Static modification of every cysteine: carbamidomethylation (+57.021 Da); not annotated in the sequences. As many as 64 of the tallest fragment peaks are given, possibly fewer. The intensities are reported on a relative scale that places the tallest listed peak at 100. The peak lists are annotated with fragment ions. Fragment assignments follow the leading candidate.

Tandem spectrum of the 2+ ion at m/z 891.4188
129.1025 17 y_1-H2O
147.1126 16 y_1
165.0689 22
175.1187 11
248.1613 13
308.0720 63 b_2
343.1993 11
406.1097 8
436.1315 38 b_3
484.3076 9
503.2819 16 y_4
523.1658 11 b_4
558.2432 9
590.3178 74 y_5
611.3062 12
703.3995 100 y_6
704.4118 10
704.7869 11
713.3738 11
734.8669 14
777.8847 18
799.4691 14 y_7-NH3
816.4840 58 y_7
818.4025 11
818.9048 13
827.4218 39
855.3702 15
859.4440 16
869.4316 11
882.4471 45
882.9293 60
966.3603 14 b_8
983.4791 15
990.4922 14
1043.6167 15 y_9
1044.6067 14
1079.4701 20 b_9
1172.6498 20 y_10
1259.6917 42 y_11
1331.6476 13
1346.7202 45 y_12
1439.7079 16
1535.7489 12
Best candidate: M[Oxidation]CQSSENIILSDQIK (confidence 90%)
Mods: oxidation on M1; Chemical formula: C72H124N20O28S2; Theoretical neutral mass: 1780.8335 Da; Explained intensity: 55%; From protein: Zinc finger protein 280D (ZNF280D, Q6N043); Location: 853-867; Neutral mass: 1780.823 Da

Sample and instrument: Sample: Homo sapiens. Experimental condition: strain: U2OS; treatment: hydroxyurea; time: 24 h; extract: His10-SUMO-2 conjugate purification (denaturing). Protein cleavage by trypsin. Method used for fragmentation: HCD.